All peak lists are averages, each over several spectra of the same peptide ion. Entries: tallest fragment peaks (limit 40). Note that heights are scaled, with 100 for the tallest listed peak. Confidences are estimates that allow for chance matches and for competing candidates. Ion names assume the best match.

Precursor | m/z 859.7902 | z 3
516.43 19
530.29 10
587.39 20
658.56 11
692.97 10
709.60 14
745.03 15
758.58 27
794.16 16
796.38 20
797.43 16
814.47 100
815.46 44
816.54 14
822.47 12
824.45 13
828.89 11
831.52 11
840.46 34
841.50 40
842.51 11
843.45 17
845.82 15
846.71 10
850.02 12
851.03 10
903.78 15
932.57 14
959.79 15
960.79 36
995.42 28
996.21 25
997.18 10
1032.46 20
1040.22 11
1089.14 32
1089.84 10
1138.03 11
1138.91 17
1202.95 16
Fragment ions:
530.29: y4
587.39: y5 +G
658.56: y6 +A
794.16: y16++
843.45: y17++ +V
960.79: b16++
1089.14: b19++ +AGE
Best match: [iTRAQ8plex]-VQ[Deamidated]DDEVGDGTTSVVVLAGELLR 0.60

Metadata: The sample derives from Arabidopsis thaliana. Fragmentation by CID. The fragment scans are low resolution (about ±0.5 m/z).